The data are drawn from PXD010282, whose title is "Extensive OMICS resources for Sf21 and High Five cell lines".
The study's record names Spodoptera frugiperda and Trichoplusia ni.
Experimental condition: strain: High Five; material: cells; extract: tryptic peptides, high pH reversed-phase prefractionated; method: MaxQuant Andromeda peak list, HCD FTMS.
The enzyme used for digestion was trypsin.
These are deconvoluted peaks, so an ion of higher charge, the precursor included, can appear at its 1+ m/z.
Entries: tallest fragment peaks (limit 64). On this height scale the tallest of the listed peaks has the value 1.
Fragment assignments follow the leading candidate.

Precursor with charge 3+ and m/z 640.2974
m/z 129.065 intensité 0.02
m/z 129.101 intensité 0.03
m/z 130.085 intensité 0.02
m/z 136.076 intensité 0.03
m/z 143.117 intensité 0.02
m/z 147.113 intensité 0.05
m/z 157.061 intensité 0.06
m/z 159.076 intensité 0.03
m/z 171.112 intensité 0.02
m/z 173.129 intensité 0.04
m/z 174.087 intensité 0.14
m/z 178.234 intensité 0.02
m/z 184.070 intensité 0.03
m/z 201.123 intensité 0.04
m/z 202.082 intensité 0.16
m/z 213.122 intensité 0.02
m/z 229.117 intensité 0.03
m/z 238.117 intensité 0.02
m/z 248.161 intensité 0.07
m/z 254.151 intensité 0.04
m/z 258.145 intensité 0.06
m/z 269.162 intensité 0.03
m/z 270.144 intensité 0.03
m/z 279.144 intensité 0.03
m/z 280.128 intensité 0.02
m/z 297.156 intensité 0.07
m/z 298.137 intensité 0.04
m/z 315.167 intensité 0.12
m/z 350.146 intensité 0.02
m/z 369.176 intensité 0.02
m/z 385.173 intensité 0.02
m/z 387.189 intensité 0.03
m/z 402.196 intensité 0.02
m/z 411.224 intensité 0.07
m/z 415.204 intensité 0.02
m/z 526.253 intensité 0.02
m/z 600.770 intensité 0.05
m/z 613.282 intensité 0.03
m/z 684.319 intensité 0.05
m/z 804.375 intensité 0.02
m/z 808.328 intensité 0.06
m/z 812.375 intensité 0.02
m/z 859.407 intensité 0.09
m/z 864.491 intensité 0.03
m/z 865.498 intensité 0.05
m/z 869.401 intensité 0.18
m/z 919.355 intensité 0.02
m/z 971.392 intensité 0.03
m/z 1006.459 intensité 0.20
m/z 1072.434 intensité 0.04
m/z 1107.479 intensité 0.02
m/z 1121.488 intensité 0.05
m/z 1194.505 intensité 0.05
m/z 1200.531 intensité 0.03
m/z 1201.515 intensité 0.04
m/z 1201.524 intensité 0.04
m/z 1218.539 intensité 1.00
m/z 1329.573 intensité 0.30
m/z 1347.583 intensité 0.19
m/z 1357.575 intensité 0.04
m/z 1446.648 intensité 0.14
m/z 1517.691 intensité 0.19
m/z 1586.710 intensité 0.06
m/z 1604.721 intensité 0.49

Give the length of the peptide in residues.
18 amino acid residues.

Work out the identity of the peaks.
147.113 (y1); 248.161 (y2); 411.224 (y3); 526.253 (y4); 613.282 (y5); 684.319 (y6); 812.375 (y7); 869.401 (y8); 1006.459 (y9); 1121.488 (y10); 1218.539 (y11); 1347.583 (y12); 1446.648 (y13); 1517.691 (y14); 1604.721 (y15); 859.407 (y16++); 202.082 (b2); 315.167 (b3); 402.196 (b4); 129.101 (y1-H2O); 130.085 (y1-NH3); 1200.531 (y11-H2O); 1201.515 (y11-NH3); 600.770 (y11-H2O++); 1329.573 (y12-H2O); 1586.710 (y15-H2O); 184.070 (b2-H2O); 297.156 (b3-H2O); 298.137 (b3-NH3); 385.173 (b4-NH3); 174.087 (a2); 143.117 (int AV-CO); 159.076 (int SA); 171.112 (int AV); 173.129 (int SL-CO); 201.123 (int SL); 229.117 (int VE); 258.145 (int SAV); 350.146 (int PDH); 387.189 (int SAVE); 136.076 (imm. Y)

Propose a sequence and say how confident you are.
NSLSAVEPDHGQASDYTK
Reliability: very high

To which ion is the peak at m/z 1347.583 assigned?
The ion at m/z 1347.583 is y12, corresponding to the last 12 residues (EPDHGQASDYTK), charge 1+.

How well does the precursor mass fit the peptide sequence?
Calc. m/z 640.2974, error 0.0 ppm.